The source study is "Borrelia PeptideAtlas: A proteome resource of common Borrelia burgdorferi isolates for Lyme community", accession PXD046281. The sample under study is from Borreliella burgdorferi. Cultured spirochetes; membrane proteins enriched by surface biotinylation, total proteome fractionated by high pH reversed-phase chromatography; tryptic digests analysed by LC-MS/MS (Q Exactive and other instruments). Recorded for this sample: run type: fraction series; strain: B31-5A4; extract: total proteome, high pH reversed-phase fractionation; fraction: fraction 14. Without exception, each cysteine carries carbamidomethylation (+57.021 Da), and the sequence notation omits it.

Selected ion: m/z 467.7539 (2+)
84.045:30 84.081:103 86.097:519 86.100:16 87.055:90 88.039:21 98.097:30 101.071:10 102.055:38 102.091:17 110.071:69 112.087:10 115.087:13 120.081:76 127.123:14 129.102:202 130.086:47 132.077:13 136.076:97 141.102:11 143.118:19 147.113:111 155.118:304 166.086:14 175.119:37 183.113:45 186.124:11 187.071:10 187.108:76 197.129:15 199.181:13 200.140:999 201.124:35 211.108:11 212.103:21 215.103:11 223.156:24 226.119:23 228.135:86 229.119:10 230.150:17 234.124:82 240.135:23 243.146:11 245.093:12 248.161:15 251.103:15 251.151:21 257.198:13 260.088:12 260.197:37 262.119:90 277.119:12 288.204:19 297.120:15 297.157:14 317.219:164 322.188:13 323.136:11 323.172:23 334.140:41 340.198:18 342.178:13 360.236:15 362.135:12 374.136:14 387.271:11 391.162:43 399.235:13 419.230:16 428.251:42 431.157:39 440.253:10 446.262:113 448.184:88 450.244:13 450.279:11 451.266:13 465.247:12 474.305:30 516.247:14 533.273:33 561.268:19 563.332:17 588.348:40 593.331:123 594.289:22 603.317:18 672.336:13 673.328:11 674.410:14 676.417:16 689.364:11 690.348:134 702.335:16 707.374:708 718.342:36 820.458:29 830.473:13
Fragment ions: y1+ +K at 147.113; y5+ at 594.289; y6+ +L at 707.374; y7+ +L at 820.458; b2+ +NL at 228.135; b4+ +LS at 428.251; y1-H2O+ at 129.102; y1-NH3+ at 130.086; y2-H2O+ at 243.146; y6-H2O+ at 689.364; y6-NH3+ at 690.348; b2-NH3+ at 211.108; a1+ at 87.055; a2+ at 200.140; internal LS-H2O at 183.113; internal LS at 201.124; internal SM(ox)V at 334.140; internal SM(ox)VN at 448.184; imm K-NH3 at 84.081; imm L/I at 86.097
Matches:
1. NLLSM(ox)VNK - confident
Mods: oxidation on M5
Formula: C39H71N11O13S
Theoretical neutral mass: 933.4954 Da
Intensity explained: 58%
Cleavages seen: 5 of 7
Precursor neutral mass: 933.493 Da
Residues whose order the peaks leave open: M5-N7